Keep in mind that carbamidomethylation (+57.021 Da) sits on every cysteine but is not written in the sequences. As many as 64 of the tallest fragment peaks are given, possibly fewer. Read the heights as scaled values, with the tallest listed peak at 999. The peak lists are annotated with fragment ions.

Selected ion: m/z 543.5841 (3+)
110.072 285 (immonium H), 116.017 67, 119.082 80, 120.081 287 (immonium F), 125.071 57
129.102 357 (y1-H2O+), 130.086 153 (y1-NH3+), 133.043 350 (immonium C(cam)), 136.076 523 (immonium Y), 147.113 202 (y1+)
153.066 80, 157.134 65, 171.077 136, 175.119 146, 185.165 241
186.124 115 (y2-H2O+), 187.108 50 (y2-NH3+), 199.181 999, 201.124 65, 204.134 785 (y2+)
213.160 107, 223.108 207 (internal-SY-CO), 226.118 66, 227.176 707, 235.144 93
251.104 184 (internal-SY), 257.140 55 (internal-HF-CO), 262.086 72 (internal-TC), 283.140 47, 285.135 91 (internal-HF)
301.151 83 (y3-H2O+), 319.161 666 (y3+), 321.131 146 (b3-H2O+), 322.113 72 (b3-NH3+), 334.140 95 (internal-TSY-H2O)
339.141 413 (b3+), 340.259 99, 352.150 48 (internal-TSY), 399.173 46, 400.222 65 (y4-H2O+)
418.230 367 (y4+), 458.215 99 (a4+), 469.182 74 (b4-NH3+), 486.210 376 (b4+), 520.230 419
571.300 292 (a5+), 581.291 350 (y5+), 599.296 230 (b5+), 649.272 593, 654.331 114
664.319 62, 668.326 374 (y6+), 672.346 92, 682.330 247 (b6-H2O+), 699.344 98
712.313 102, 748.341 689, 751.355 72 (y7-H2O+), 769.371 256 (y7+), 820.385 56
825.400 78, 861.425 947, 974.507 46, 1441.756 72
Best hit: SNHFLTCTSYVDGK, very strong
Calculated monoisotopic mass: 1627.7301 Da | Intensity explained: 55% | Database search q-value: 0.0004 | Source protein: Uncharacterized protein LOC118274608 (LOC118274608, A0A9R0EPW5) | Protein positions: 173-186 | Organism: Spodoptera frugiperda | Precursor neutral mass: 1627.730 Da | Order taken from the database: S1-H3, T6-C7

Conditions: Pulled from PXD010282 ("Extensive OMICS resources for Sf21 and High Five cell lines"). Species listed for the study: Spodoptera frugiperda and Trichoplusia ni. Conditions of this sample: strain: Sf21; material: cells; extract: tryptic peptides, high pH reversed-phase prefractionated; method: MaxQuant Andromeda peak list, HCD FTMS. Proteolysis: trypsin. Where isotope peaks gave a fragment's charge, it was converted to its singly charged m/z.